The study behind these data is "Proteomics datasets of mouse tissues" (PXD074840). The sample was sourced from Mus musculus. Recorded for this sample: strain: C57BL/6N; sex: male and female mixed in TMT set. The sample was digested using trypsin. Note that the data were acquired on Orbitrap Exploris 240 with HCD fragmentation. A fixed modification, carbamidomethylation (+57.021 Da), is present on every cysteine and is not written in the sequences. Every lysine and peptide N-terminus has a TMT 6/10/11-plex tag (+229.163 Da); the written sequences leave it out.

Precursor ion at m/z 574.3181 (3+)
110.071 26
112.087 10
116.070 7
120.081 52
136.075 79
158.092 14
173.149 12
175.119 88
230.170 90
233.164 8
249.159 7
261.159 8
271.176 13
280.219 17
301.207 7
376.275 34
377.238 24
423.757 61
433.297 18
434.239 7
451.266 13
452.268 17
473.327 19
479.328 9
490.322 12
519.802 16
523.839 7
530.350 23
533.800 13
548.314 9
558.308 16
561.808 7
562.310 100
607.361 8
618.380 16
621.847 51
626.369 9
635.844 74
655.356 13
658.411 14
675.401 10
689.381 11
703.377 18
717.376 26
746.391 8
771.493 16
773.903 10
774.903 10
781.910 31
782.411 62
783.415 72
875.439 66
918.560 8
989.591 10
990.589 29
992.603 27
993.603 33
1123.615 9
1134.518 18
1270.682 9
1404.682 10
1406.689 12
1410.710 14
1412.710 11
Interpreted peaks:
- y1 +R, 175.119
- y3 +YL, 451.266
- y5 +GF, 655.356
- y7 +GY, 875.439
- y10 +GSN[Deamidated], 1134.518
- b4²⁺, 423.757
- b5²⁺ +G, 452.268
- b6²⁺ +Y, 533.800
- b7 +G, 1123.615
- b7²⁺, 562.310
- b8 +F, 1270.682
- b8²⁺, 635.844
- b9²⁺ +Y, 717.376
- y1-NH3, 158.092
- y2-NH3, 271.176
- y3-NH3, 434.239
- imm(R-NH3), 112.087
- imm(F), 120.081
- imm(Y), 136.075
- tag ion, 230.170
Best candidate: KGSN[Deamidated]GYGFYLR
Certainty: 98%
Formula: C74[13C]8H123N17[15N]2O21
Mass error: -1.5 ppm
Cleavages seen: 8 of 10
Taxon: Mus musculus
Measured neutral mass: 1719.932 Da
Order taken from the database: G2-N4